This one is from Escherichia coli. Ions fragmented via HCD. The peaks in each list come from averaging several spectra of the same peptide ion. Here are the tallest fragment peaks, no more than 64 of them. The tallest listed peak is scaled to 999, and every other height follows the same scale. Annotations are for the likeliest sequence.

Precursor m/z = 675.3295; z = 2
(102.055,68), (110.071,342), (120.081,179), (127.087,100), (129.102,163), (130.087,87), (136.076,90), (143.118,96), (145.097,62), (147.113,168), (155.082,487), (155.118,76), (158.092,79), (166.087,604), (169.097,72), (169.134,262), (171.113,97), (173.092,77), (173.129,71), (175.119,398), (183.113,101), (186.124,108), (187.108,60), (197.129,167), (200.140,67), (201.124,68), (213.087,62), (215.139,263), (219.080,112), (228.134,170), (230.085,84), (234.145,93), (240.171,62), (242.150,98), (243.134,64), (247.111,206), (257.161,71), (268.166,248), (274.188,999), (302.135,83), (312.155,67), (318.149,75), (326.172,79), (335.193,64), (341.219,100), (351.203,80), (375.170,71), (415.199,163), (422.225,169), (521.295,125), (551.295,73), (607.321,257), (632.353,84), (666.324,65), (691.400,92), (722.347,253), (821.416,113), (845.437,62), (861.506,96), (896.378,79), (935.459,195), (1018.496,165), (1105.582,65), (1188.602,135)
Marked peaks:
- 175.119: y1+ +R
- 274.188: y2+ +V
- 607.321: y5+ +FAD
- 722.347: y6+ +D
- 821.416: y7+ +V
- 935.459: y8+ +N
- 155.082: b2+ +PG
- 268.166: b3+ +L
- 415.199: b4+ +M[+15.9949]
- 158.092: y1-NH3+
- 257.161: y2-NH3+
- 1018.496: y9-CH4SO+
- 1188.602: y11-CH4SO+
- 351.203: b4-CH4SO+
- 127.087: a2+
- 240.171: a3+
- 666.324: precursor-H2O++
- 318.149: internal-GLM[+15.9949]
- 375.170: internal-LM[+15.9949]N
- 120.081: immonium F
Peptide: PGLM[+15.9949]NVDFADVR
Estimated confidence: high, 99%
Modified residues: oxidation on M4; Calculated mass: 1348.6445 Da; Explained intensity: 44%; Backbone bonds with an ion: 8 of 11; From protein: Cell division protein FtsZ (ftsZ, P0A9A6); Location: 203-214; Order not fixed by the main ion series: P1-G2, F8-D10